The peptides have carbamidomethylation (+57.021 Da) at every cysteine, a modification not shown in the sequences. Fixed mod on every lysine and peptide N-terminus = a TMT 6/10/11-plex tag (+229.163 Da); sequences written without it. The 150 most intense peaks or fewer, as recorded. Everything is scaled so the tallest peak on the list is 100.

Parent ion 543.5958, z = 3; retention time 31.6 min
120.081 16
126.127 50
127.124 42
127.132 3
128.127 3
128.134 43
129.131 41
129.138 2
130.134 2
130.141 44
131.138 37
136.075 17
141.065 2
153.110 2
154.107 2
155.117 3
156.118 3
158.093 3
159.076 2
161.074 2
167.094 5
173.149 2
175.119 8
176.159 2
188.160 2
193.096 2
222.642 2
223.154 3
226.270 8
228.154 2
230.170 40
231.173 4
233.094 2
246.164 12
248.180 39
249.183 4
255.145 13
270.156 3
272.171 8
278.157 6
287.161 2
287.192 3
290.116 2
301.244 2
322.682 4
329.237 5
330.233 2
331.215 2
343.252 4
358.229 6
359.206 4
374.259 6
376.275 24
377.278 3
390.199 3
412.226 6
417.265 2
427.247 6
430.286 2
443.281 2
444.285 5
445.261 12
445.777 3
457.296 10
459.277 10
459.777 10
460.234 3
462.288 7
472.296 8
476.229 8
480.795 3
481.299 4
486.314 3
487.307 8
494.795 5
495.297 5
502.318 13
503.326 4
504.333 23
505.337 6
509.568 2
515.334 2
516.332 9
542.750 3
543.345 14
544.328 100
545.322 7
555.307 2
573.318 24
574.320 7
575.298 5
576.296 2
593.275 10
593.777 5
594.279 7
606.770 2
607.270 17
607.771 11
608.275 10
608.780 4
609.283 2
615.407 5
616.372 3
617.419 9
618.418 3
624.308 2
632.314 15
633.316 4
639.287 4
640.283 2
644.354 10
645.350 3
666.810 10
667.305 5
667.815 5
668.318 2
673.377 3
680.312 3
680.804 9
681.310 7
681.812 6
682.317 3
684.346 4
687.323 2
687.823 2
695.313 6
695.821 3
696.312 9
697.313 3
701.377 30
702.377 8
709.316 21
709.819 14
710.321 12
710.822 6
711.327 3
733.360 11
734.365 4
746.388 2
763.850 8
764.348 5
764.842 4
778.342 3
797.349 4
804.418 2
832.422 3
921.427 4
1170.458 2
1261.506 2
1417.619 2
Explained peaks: 126.13 reporter, 130.14 reporter, 128.13 reporter, 127.12 reporter, 129.13 reporter, 230.17 intact tag, 131.14 reporter, 701.38 b6, 573.32 b4, 136.08 immonium Y, 632.31 y6-CH4SO, 255.15 y2-NH3, 445.26 b3, 733.36 y7-CH4SO, 644.35 b5, 696.31 y6, 175.12 y1, 702.38 b6 M+1, 272.17 y2, 476.23 y4, 545.32 a4, 574.32 b4 M+1, 358.23 b2, 427.25 b3-H2O, 684.35 b6-NH3, 633.32 y6-CH4SO M+1, 639.29 y5, 797.35 y7, 921.43 y9-CH4SO, 734.37 y7-CH4SO M+1, 231.17 intact tag M+1, 287.19 b1, 128.13 reporter, 158.09 y1-NH3, 832.42 b7, 697.31 y6 M+1, 127.13 reporter, 330.23 a2, 804.42 a7, 130.13 reporter, 555.31 b4-H2O, 417.27 a3, 129.14 reporter, 290.12 internal-GMT
What it could be:
- GASQAGMTGYGM(+15.99)PR: confident
Precursor error: +0.4 ppm
Cleavages seen: 12 of 13
Order taken from the database: G11-M12

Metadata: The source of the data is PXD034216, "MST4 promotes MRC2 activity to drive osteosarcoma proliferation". The sample originates from Homo sapiens. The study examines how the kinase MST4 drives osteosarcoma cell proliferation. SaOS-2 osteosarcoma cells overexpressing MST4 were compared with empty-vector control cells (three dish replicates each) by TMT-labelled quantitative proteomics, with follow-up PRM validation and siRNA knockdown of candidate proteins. Sample details: strain: SaOS-2; material: osteosarcoma cells; tmt mix: MST4 overexpression and empty vector control, three replicates each. Protein cleavage by trypsin. The instrument was Orbitrap Fusion, and the fragmentation method was HCD.